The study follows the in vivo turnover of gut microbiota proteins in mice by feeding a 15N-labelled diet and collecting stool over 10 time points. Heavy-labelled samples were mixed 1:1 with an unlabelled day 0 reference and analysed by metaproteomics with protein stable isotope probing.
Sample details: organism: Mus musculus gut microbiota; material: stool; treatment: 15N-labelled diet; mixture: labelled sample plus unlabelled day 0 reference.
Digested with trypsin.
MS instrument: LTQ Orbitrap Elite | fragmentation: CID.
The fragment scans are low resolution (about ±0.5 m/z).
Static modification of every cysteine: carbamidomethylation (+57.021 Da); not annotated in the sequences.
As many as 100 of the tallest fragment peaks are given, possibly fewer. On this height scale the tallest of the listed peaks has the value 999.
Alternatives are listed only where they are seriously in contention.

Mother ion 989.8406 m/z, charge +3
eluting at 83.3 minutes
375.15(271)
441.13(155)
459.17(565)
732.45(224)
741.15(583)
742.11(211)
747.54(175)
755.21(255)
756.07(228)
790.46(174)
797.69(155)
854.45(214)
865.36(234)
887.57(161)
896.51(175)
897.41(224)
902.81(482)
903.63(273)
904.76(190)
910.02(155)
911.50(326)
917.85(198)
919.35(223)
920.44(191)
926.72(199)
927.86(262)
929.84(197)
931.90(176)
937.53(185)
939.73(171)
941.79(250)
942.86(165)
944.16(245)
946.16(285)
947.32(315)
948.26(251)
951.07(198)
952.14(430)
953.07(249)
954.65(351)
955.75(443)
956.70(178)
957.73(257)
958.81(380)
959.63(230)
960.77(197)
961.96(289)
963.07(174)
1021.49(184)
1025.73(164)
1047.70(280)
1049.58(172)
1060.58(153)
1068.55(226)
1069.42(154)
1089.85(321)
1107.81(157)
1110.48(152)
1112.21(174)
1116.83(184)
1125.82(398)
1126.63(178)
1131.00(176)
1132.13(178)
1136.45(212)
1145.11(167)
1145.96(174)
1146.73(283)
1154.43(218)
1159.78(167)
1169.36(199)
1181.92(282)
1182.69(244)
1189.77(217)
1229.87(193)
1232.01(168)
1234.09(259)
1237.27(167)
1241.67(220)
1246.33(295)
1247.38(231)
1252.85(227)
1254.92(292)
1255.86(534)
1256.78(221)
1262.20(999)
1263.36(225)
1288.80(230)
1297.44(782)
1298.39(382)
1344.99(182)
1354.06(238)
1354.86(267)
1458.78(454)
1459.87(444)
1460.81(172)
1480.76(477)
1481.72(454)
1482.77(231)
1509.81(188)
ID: no peptide assigned